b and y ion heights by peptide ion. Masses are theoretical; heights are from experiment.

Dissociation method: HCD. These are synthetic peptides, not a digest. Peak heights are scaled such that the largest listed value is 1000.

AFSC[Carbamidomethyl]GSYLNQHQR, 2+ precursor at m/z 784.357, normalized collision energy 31
    175.119 <270> y1+
    219.113 <460> b2+
    303.178 <370> y2+
    306.145 <90> b3+
    440.236 <360> y3+
    523.262 <50> y8++
    551.773 <80> y9++
    568.295 <290> y4+
    631.788 <240> y10++
    675.304 <540> y11++
    682.338 <620> y5+
    748.839 <120> y12++
    795.422 <660> y6+
    958.485 <540> y7+
    1045.517 <390> y8+
    1102.539 <1000> y9+
    1262.569 <370> y10+
    1349.602 <600> y11+

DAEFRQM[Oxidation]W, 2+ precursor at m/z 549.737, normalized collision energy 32
    187.071 <1000> b2+
    205.097 <450> y1+
    316.114 <350> b3+
    352.133 <110> y2+
    374.175 <70> b6++
    447.692 <40> b7++
    619.283 <300> b5+
    636.292 <500> y4+
    747.342 <320> b6+
    783.361 <990> y5+
    894.377 <500> b7+
    912.403 <690> y6+

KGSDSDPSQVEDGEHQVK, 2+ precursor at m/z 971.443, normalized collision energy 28
    374.240 <80> y3+
    388.183 <190> b4+
    511.299 <110> y4+
    590.242 <1000> b6+
    676.826 <40> y12++
    697.363 <370> y6+
    784.827 <30> b15++
    812.390 <90> y7+
    835.369 <30> y15++
    848.856 <500> b16++
    878.885 <40> y16++
    898.390 <560> b17++
    902.385 <30> b9+
    907.395 <370> y17++
    941.432 <110> y8+
    1001.453 <100> b10+
    1040.501 <50> y9+
    1130.496 <40> b11+
    1245.523 <220> b12+
    1352.644 <740> y12+
    1431.587 <70> b14+
    1554.703 <80> y14+
    1568.646 <30> b15+

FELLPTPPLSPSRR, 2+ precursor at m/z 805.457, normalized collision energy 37
    175.119 <140> y1+
    277.118 <1000> b2+
    390.202 <360> b3+
    406.741 <60> y7++
    455.267 <310> y8++
    503.286 <20> b4+
    505.791 <20> y9++
    515.305 <30> y4+
    554.317 <160> y10++
    602.337 <30> y5+
    610.859 <60> y11++
    667.401 <60> y12++
    731.922 <20> y13++
    812.474 <40> y7+
    909.526 <100> y8+
    1010.574 <20> y9+
    1107.627 <200> y10+
    1220.711 <10> y11+

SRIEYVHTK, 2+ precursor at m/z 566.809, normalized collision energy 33
    147.113 <170> y1+
    244.140 <80> b2+
    248.160 <410> y2+
    385.219 <170> y3+
    443.233 <400> b7++
    486.267 <140> b4+
    493.756 <500> b8++
    647.351 <60> y5+
    649.330 <270> b5+
    748.399 <1000> b6+
    776.394 <40> y6+
    885.458 <480> b7+
    889.478 <70> y7+
    986.505 <40> b8+

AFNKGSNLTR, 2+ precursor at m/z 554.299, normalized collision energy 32
    175.119 <130> y1+
    219.113 <188> b2+
    276.167 <43> y2+
    333.156 <58> b3+
    388.225 <159> y7++
    389.251 <29> y3+
    445.246 <275> y8++
    503.294 <43> y4+
    518.780 <116> y9++
    590.326 <159> y5+
    647.347 <1000> y6+
    775.442 <232> y7+
    889.485 <275> y8+

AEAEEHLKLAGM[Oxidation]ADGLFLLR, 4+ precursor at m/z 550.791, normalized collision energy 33
    175.119 <200> y1+
    201.087 <320> b2+
    201.147 <10> y3++
    272.124 <50> b3+
    274.681 <80> y4++
    288.203 <270> y2+
    401.167 <10> b4+
    401.287 <470> y3+
    548.355 <1000> y4+
    638.321 <50> b18+++
    648.816 <30> b12++
    661.440 <80> y5+
    667.359 <30> y18+++
    684.335 <60> b13++
    718.461 <300> y6+
    741.848 <30> b14++
    770.359 <80> b15++
    780.352 <60> b7+
    826.901 <10> b16++
    833.488 <130> y7+
    904.525 <70> y8+
    908.447 <20> b8+
    1021.531 <30> b9+
    1092.568 <10> b10+

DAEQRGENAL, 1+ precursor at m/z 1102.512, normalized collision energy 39
    132.102 <10> y1+
    187.071 <850> b2+
    203.139 <40> y2+
    316.114 <590> b3+
    317.182 <40> y3+
    444.173 <150> b4+
    600.274 <420> b5+
    657.295 <140> b6+
    659.347 <110> y6+
    786.338 <280> b7+
    787.406 <730> y7+
    900.381 <160> b8+
    916.448 <30> y8+
    971.418 <80> b9+
    987.485 <1000> y9+